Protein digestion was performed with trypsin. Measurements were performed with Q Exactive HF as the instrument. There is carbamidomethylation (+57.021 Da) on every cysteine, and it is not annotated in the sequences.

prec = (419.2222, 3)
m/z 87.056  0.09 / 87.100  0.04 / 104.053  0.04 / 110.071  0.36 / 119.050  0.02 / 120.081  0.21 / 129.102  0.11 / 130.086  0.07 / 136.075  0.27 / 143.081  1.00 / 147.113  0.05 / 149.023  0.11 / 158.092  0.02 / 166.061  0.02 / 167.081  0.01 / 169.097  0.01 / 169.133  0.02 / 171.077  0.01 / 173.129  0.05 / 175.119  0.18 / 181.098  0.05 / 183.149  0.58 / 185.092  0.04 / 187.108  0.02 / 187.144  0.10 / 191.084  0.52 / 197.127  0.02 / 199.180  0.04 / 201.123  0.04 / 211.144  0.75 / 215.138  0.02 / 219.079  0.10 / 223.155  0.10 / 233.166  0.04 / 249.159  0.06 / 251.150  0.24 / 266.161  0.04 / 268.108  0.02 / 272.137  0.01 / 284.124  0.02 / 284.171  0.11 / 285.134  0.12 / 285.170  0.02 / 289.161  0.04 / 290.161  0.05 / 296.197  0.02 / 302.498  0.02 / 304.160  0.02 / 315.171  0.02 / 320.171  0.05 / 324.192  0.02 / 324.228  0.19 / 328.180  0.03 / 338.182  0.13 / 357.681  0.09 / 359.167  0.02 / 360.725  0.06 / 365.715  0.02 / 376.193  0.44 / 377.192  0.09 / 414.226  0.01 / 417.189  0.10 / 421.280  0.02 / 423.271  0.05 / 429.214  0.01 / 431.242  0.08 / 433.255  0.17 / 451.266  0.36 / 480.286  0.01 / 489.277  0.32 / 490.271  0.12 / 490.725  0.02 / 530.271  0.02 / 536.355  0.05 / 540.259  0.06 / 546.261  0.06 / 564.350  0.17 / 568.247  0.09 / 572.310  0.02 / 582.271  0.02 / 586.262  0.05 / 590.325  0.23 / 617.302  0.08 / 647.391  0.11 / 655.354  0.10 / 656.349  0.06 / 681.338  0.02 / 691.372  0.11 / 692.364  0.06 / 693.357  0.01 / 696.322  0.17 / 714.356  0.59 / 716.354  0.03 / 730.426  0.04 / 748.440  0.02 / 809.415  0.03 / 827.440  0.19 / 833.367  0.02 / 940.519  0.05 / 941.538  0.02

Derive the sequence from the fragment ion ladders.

A neutral mass of 1254.645 Da follows from the precursor at m/z 419.2222 with charge 3+.

We read the y series from the C-terminus, starting from water plus a proton (19.018):
y1 147.113: +128.095 = K
y2 284.171: +137.058 = H
y3 431.242: +147.071 = F
y4 546.261: +115.019 = D
y5 617.302: +71.041 = A
y6 714.356: +97.054 = P
y7 827.440: +113.084 = L/I
y8 940.519: +113.079 = L/I
What is left from the last y ion to MH+: 315.13 = possibly E + W

b series, N-terminal end first, starting from the mass of a proton (1.007):
b2 219.079: +218.072 = possibly A + M(+15.99), or M + S
b4 429.214: +210.135 = possibly L/I + P

b 219.079 plus y 940.519 differs from the neutral mass plus two protons by 97.06 = P

These singly charged ions give only part of the sequence: [218.072 Da]PLLPADFHK. Mass does not tell L from I, so L stands for either.

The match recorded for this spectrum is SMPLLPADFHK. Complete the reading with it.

Gap 218.072 -> SM (218.073)
Calculated mass 1254.643 Da; observed 1254.645 Da.

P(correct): 0.99
Identified fragments: Imm-M = 104.053, Imm-H = 110.071, Imm-F = 120.081, y1-H2O = 129.102, y1-NH3 = 130.086, y1 = 147.113, a2 = 191.084, b2 = 219.079, y2-H2O = 266.161, int(PAD) = 284.124, y2 = 284.171, int(PLL) = 324.228, y6++ = 357.681, y7++ = 414.226, int(PLLP) = 421.280, b4 = 429.214, y3 = 431.242, y4 = 546.261, int(PADFH) = 568.247, y5 = 617.302, y6 = 714.356, y7 = 827.440, y8 = 940.519